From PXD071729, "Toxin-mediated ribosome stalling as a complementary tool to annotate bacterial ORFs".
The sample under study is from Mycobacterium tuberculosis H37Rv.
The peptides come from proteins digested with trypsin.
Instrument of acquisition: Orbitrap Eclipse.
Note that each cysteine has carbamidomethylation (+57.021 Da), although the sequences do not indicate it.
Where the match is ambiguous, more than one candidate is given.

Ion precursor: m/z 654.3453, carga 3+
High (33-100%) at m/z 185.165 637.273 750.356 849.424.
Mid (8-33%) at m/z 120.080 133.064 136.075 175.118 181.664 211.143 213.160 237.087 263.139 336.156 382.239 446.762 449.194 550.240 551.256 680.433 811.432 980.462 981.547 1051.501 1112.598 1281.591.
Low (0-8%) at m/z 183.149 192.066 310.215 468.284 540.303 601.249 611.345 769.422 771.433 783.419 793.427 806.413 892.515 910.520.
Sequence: VLASPLVTEAMVLSTCNR - very high, 99%
Formula: C83H145N23O27S2
Theoretical neutral mass: 1960.0122 Da
Precursor error: +1.0 ppm
Bonds covered: 11 of 17
Order not shown by the fragments: V1-L2, A3-P5, L6-V7, T8-E9, C16-N17
Annotation: 637.273 -> y5; 750.356 -> y6; 185.165 -> a2; 849.424 -> y7; 550.240 -> y4; 213.160 -> b2; 980.462 -> y8; 175.118 -> y1; 1051.501 -> y9; 1281.591 -> y11; 449.194 -> y3; 1112.598 -> b11; 680.433 -> b7; 211.143 -> int(PL); 910.520 -> b9; 310.215 -> int(PLV); 892.515 -> b9-H2O; 540.303 -> int(PLVTE); 468.284 -> b5; 183.149 -> int(PL-CO)